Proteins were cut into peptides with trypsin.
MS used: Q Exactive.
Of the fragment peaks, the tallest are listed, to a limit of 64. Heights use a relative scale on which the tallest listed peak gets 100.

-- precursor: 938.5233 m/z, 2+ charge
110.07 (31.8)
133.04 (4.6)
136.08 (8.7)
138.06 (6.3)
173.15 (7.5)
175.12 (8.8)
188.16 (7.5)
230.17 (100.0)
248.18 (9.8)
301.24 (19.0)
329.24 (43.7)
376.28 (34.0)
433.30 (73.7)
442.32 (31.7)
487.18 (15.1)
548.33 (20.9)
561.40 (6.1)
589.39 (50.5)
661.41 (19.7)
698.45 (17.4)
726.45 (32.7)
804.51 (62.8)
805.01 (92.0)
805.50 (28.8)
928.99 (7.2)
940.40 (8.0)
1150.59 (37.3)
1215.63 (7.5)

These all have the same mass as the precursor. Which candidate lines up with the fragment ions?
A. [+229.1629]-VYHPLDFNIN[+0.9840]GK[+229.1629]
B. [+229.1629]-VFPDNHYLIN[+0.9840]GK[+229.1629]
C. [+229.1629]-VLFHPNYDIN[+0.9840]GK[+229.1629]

(C)

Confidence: very high
Marked peaks:
whole tag: 230.17
y2: 433.30
b3: 589.39
b1: 329.24
y8: 1150.59
y1: 376.28
b4: 726.45
immonium H: 110.07
b2: 442.32
b5-H2O: 805.50
y3: 548.33
y4: 661.41
a1: 301.24
a4: 698.45
immonium Y: 136.08
b8: 1215.63
a3: 561.40